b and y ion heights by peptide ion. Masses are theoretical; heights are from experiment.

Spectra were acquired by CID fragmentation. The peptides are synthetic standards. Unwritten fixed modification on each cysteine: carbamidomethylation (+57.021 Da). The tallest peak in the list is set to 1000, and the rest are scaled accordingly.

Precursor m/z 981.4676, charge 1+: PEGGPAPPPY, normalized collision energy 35
279.134: 40 y2,
376.187: 160 y3,
473.239: 1000 y4,
509.235: 80 b6,
544.277: 10 y5,
606.288: 110 b7,
641.329: 50 y6,
698.351: 40 y7,
703.341: 60 b8,
755.372: 90 y8,
800.394: 20 b9,
884.415: 20 y9

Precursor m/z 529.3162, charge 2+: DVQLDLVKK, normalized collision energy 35
215.103: 257 b2,
275.208: 129 y2,
343.161: 314 b3,
374.276: 71 y3,
422.269: 600 y7^2,
456.245: 114 b4,
471.803: 857 y8^2,
487.360: 386 y4,
571.272: 129 b5,
602.387: 571 y5,
684.356: 186 b6,
715.471: 1000 y6,
783.425: 229 b7,
843.530: 857 y7

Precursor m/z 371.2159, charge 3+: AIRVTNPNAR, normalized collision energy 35
171.118: 20 b3^2,
175.119: 70 y1,
185.128: 60 b2,
220.653: 60 b4^2,
229.130: 1000 y4^2,
246.156: 150 y2,
271.176: 70 b5^2,
286.151: 90 y5^2,
328.198: 340 b6^2,
336.675: 30 y6^2,
341.230: 30 b3,
360.199: 440 y3,
376.724: 10 b7^2,
386.209: 10 y7^2,
433.746: 50 b8^2,
440.298: 60 b4,
457.252: 710 y4,
464.260: 230 y8^2,
469.264: 40 b9^2,
520.802: 20 y9^2,
541.346: 70 b5,
571.295: 40 y5,
655.389: 340 b6

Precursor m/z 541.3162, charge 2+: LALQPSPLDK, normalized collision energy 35
185.128: 60 b2,
298.213: 100 b3,
392.714: 10 y7^2,
426.271: 330 b4,
449.256: 250 y8^2,
472.277: 20 y4,
484.774: 10 y9^2,
523.324: 20 b5,
559.309: 10 y5,
610.356: 10 b6,
656.361: 1000 y6,
784.420: 120 y7,
897.504: 80 y8,
935.520: 20 b9